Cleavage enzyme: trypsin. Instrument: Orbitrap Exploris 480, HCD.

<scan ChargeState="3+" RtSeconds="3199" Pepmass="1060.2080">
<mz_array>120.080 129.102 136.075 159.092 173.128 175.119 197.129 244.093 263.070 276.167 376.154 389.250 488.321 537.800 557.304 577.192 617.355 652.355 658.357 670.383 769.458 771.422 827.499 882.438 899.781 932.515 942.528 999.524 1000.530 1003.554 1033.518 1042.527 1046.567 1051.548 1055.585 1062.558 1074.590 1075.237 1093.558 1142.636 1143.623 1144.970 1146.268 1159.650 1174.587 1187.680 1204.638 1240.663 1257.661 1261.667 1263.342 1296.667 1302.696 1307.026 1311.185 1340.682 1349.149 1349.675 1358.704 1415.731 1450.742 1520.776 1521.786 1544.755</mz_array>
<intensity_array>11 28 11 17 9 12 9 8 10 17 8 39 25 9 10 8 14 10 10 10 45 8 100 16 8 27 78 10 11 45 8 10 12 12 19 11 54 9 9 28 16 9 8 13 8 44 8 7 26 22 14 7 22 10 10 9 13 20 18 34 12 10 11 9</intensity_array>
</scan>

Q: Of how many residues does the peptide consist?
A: 29 residues in total.

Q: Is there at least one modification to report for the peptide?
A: Yes. Present: oxidation on M13.

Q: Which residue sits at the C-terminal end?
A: Arginine, symbol R.

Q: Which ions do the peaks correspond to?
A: y1 at 175.119, y2 at 276.167, y3 at 389.250, y4 at 488.321, y5 at 617.355, y7 at 827.499, y8 at 942.528, y10 at 1142.636, y11 at 1257.661, y12 at 1358.704, y13 at 1415.731, y14 at 1544.755, b5 at 557.304, b6 at 670.383, b7 at 769.458, b8 at 932.515, b9 at 1003.554, b10 at 1074.590, b10(2+) at 537.800, b11 at 1187.680, b12 at 1302.696, b14 at 1520.776, b16(2+) at 882.438, y11-NH3 at 1240.663, y12-H2O at 1340.682, a2 at 173.128, NE internal at 244.093, DM(ox) internal at 263.070, IDM(ox) internal at 376.154, Imm-Y at 136.075, b14 M+1 at 1521.786

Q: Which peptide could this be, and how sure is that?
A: SLAERIVYAAIDM(ox)ANEGTDSIDPLEVITR (99%)

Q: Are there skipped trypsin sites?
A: 1, located after R5.

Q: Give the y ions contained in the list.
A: y1, y2, y3, y4, y5, y7, y8, y10, y11, y12, y13 and y14.

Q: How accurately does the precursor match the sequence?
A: Theoretical m/z 1060.2027; mass error +5.0 ppm.